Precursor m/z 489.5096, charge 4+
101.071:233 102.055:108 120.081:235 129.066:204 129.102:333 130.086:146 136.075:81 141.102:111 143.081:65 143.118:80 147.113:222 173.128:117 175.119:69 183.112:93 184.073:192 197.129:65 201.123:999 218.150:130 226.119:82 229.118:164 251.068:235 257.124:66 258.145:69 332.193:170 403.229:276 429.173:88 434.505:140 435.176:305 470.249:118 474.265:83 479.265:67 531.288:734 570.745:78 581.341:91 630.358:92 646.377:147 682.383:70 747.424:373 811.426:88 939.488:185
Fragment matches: 147.113 y1 +K, 332.193 y3 +GQ, 403.229 y4 +A, 474.265 y5 +A, 531.288 y6 +G, 630.358 y7 +V, 129.066 b2 +AG, 581.341 b6, 682.383 b7 +T, 811.426 b8 +E, 939.488 b9 +Q, 470.249 b9(2+), 129.102 y1-H2O, 130.086 y1-NH3, 258.145 y2-NH3, 226.119 b5-NH3(2+), 101.071 a2, 257.124 internal AGQ, 102.055 E immonium
Proposed peptide: AGNKPITEQISDAVGAAGQK
Reliability: near certain
Mods: none | Elemental formula: C82H139N25O30 | Mass error: -1.4 ppm | Share of listed intensity explained: 47% | Bonds covered: 11 of 19 | Stretches of unproven order: A1-G2, N3-I6, I10-A13, G18-Q19

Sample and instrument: Sample organism: Chlorella vulgaris. Pellets bead-homogenised in TRIS/NaCl/TCEP buffer with CHAPS rinse; acetone precipitation, TCEP reduction, iodoacetamide alkylation, trypsin digestion, C18 stage-tip desalting; nano-LC reversed-phase C18 245 min gradient on Q Exactive, DDA Top10 HCD, label-free. Sample details: material: whole cells; treatment: spark discharge; extract: pellet; time: directly processed. Protease used: trypsin. MS instrument: Q Exactive | fragmentation: HCD.